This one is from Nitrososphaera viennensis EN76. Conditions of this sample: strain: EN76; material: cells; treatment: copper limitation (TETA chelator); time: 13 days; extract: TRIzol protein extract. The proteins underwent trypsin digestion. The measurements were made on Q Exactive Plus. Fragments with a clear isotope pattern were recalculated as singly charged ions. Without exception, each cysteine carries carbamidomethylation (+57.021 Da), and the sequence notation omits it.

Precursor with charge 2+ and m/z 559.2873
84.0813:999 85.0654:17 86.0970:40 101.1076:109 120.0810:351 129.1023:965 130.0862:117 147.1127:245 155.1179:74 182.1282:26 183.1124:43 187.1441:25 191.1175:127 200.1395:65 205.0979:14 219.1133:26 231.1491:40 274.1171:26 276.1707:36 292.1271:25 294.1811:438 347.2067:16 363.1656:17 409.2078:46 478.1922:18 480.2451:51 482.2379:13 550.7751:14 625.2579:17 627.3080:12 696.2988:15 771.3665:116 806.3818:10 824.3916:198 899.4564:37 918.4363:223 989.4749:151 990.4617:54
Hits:
- KAFGSFADFK (99%)
PTMs: none | Molecular formula: C54H76N12O14 | Precursor error: -0.3 ppm | Bond coverage: 8 of 9 | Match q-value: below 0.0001 | From protein: Superoxide dismutase (sodA, A0A060HP82) | Taxon: Nitrososphaera viennensis | Observed mass: 1116.560 Da
Annotated peaks:
84.0813  Imm-K-NH3
101.1076  a1
120.0810  Imm-F
129.1023  y1-H2O
130.0862  y1-NH3
147.1127  y1
182.1282  b2-H2O
183.1124  b2-NH3
191.1175  AF-CO internal
200.1395  b2
205.0979  FG internal
219.1133  AF internal
274.1171  FGS-H2O internal
276.1707  y2-H2O
292.1271  FGS internal
294.1811  y2
347.2067  b3
363.1656  AFGS internal
409.2078  y3
480.2451  y4
550.7751  parent-NH3(2+)
627.3080  y5
771.3665  y7
806.3818  b8-H2O
824.3916  b8
918.4363  y8
989.4749  y9